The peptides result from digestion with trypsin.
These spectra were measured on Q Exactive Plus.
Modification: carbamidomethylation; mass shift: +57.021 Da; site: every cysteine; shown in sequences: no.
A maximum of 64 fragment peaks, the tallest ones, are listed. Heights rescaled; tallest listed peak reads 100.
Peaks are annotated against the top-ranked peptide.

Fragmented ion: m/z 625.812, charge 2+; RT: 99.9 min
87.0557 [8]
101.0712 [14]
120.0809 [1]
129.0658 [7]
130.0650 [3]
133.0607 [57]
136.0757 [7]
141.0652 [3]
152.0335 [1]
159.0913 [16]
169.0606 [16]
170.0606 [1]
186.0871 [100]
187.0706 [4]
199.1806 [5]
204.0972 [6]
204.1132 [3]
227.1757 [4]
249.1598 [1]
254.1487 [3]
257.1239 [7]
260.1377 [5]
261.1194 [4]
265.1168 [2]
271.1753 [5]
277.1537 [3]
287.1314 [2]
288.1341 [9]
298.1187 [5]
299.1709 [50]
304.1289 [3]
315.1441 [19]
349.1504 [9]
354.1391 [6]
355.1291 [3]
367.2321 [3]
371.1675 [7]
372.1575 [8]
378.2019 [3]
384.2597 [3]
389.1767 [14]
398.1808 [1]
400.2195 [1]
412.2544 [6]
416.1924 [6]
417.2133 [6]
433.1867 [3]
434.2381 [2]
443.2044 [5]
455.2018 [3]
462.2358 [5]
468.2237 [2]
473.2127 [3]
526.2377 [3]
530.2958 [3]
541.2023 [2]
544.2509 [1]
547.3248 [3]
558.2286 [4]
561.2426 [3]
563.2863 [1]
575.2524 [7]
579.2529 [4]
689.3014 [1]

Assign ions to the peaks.
y1 = 133.0607, y2 = 204.0972, y3 = 261.1194, y4 = 389.1767, y5 = 575.2524, b2 = 186.0871, b3 = 299.1709, b4 = 412.2544, y2-NH3 = 187.0706, y4-H2O = 371.1675, y5-NH3 = 558.2286, b2-NH3 = 169.0606, a3 = 271.1753, a4 = 384.2597, int(GA) = 129.0658, int(II-CO) = 199.1806, int(II) = 227.1757, int(IY-CO) = 249.1598, int(QGA) = 257.1239, int(TW-CO) = 260.1377, int(YT) = 265.1168, int(IY) = 277.1537, int(TW) = 288.1341, int(WQ) = 315.1441, int(IYT) = 378.2019, int(TWQ-H2O) = 398.1808, int(TWQ) = 416.1924, int(WQGA) = 443.2044, int(TWQG) = 473.2127, int(YTWQ) = 579.2529, N immonium = 87.0557, Q immonium = 101.0712, Y immonium = 136.0757, W immonium = 159.0913

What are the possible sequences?
#1 GQIIYTWQGAN - secure, 99%

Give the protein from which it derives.
Scinderin (Scin, Q60604), residues 434 to 444.